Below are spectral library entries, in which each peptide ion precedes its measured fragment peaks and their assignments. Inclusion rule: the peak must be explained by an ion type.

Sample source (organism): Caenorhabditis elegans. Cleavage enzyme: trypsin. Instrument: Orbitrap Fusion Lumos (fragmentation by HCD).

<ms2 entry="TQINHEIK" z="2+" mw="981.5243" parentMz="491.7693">
<mz>129.1021 130.0866 147.1135 212.1039 230.1141 260.1982 267.1108 381.1532 432.2409 432.7375 494.2384 526.3016 640.3461 723.3434 736.4009 753.4289 864.4614</mz>
<rel_int>11 13 21 12 86 33 10 11 11 25 33 27 51 23 14 100 20</rel_int>
<label>"y1-H2O" "y1-NH3" "y1" "b2-H2O" "b2" "y2" "int HE" "int NHE" "y7-H2O++" "y7-NH3++" "int INHE" "y4" "y5" "b6" "y6-NH3" "y6" "y7-NH3"</label>
</ms2>
Assignment confidence: confident, 99%

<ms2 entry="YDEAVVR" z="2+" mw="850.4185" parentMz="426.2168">
<mz>136.0763 158.0931 171.1143 175.1196 201.0885 245.0787 251.1044 257.1633 274.1902 279.1003 316.1172 373.2587 444.2964 555.3306 573.3399 670.3573 688.3676</mz>
<rel_int>100 4 3 36 4 7 29 16 16 24 10 21 41 14 83 8 96</rel_int>
<label>"imm(Y)" "y1-NH3" "int AV" "y1" "int EA" "int DE" "a2" "y2-NH3" "y2" "b2" "int DEA" "y3" "y4" "y5-H2O" "y5" "y6-H2O" "y6"</label>
</ms2>
Assignment confidence: confident, 99%

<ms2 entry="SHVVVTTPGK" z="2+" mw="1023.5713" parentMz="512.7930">
<mz>197.1035 225.0991 301.1883 324.1683 423.2386 469.2820 602.3553 701.4217 800.4908</mz>
<rel_int>10 100 84 50 17 13 21 47 48</rel_int>
<label>"a2" "b2" "y3" "b3" "b4" "y9++" "y6" "y7" "y8"</label>
</ms2>
Assignment confidence: confident, 99%

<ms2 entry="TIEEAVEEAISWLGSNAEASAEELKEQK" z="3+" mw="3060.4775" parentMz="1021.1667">
<mz>129.1023 159.0924 187.1445 215.1393 275.1735 312.1208 330.1314 344.1822 404.2145 429.2000 455.2148 473.2252 514.2909 526.2559 532.3110 544.2615 643.3275 645.4057 774.4440 843.9277 852.4369 852.9313 903.4854 974.5203 988.9722 1045.5360 1061.5509 1072.5255 1132.5861 1261.6356 1262.6313 1446.6989 1533.7272 1573.7347 1590.7687 1703.8213</mz>
<rel_int>5 7 100 30 11 14 34 9 13 19 11 8 7 16 21 14 8 11 11 8 9 12 8 16 8 16 22 8 23 16 21 18 11 9 36 13</rel_int>
<label>"y1-H2O" "imm(W)" "a2" "b2" "y2" "int EEA-H2O" "int EEA" "b3" "y3" "int EEAV" "b4-H2O" "b4" "y4-H2O" "b5-H2O" "y4" "b5" "b6" "y5" "y6" "y16-NH3++" "y16++" "y16++ isotope" "y7" "y8" "y18++" "y19++" "y9" "y20-NH3++" "y10" "y11" "y11 isotope" "y13" "y14" "y15-NH3" "y15" "y16"</label>
</ms2>
Assignment confidence: confident, 99%

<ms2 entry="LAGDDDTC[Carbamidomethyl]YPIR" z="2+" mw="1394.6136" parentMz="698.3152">
<mz>157.1337 175.1190 185.1281 242.1523 385.2565 548.3210 708.3498 792.3627 809.4002 924.4326 1039.4556 1154.4816 1211.5026 1282.5446</mz>
<rel_int>30 29 27 10 41 10 32 9 41 28 45 17 100 38</rel_int>
<label>"a2" "y1" "b2" "b3" "y3" "y4" "y5" "y6-NH3" "y6" "y7" "y8" "y9" "y10" "y11"</label>
</ms2>
Assignment confidence: confident, 99%

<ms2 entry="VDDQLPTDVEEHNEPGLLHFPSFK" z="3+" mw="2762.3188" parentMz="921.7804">
<mz>187.1078 215.1034 231.0623 244.0931 294.1806 314.1383 330.1309 359.1220 413.2066 458.1904 478.2680 542.2502 543.2750 571.2775 625.3387 665.3778 671.2893 762.3961 940.4708 1088.0363 1097.0366 1142.6399 1153.5691 1271.6666 1385.7095</mz>
<rel_int>11 22 14 29 8 12 18 42 12 37 100 13 17 13 33 12 16 28 9 13 93 41 16 16 22</rel_int>
<label>"a2" "b2" "int DD" "int DQ" "y2" "int PTD" "b3" "int DDQ" "int PTDV" "b4" "y4" "int PTDVE" "a5" "b5" "y5" "int PGLLHF" "int PTDVEE" "y6" "y16++" "y19-H2O++" "y19++" "y10" "y20++" "y11" "y12"</label>
</ms2>
Assignment confidence: confident, 99%